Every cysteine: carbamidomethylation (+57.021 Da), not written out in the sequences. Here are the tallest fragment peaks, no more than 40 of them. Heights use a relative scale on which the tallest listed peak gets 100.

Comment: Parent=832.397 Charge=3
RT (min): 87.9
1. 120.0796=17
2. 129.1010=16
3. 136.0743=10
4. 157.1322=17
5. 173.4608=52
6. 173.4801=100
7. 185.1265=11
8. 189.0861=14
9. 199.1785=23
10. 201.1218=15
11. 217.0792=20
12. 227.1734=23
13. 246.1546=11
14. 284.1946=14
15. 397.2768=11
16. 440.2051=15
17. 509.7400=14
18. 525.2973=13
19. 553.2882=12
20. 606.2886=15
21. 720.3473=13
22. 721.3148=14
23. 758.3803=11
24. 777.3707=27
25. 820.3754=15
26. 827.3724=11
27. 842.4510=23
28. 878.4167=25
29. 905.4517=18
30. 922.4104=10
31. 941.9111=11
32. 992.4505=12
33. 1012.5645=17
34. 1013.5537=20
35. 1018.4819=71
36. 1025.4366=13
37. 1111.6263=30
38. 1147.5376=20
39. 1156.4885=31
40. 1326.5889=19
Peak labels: 606.2886 is y5, 721.3148 is y6, 820.3754 is y7, 1018.4819 is y9, 509.7400 is y9++, 1147.5376 is y10, 185.1265 is b2, 284.1946 is b3, 129.1010 is y1-H2O, 157.1322 is a2, 120.0796 is Imm-F
Candidate: AIVTDNFLCSGGIEPTVDDIACK (prob. 90%)
Modified residues: only the fixed ones
Chemical formula: C106H171N27O38S2
Theoretical neutral mass: 2494.1720 Da
Share of listed intensity explained: 27%

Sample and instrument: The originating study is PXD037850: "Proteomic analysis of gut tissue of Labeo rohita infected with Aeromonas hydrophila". Taxonomy: Labeo rohita. Sample conditions: material: intestine tissue; treatment: vehicle (PBS injection); time: 48 hours post infection. The protease used was trypsin. Instrument: Orbitrap Fusion, HCD.